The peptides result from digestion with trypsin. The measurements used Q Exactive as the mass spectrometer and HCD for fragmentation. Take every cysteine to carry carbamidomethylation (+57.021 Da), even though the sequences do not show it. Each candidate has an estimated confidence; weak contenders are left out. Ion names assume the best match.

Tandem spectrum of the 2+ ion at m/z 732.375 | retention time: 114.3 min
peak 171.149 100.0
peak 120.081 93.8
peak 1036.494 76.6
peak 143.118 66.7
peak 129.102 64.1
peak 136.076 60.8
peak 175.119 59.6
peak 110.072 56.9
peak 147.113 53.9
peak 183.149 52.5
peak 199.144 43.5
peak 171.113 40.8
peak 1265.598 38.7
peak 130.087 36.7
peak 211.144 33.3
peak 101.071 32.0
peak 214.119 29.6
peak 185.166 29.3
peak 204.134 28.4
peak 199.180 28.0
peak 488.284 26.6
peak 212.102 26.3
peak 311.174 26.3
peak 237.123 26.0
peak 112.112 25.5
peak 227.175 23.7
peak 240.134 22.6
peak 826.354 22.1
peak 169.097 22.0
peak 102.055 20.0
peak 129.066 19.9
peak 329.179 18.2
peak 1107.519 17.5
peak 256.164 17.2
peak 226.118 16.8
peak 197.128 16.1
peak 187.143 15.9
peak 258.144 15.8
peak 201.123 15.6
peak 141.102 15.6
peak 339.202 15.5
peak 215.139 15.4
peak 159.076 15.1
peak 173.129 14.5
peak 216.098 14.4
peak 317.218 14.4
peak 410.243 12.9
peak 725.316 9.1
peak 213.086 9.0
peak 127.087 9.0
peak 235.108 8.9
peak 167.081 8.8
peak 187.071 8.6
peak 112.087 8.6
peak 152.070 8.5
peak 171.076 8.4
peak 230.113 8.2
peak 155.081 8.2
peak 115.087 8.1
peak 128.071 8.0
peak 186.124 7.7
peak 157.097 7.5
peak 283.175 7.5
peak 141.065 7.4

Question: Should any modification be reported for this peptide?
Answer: No, there is none to report.

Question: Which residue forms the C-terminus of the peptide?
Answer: That is lysine (K).

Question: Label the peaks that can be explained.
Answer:
ion	m/z
y1-H2O	129.102
y1-NH3	130.087
y1	147.113
a2	171.149
b2	199.144
internal GTA-H2O	212.102
internal GTA	230.113
internal VGT-H2O	240.134
b3	256.164
internal VGT	258.144
internal VGTA	329.179
b4-H2O	339.202
b5-H2O	410.243
y5	725.316
y6	826.354
y8	1036.494
y9	1107.519
y11	1265.598

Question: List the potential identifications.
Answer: VVGTAPITCTWMK
Chance of being right: 99%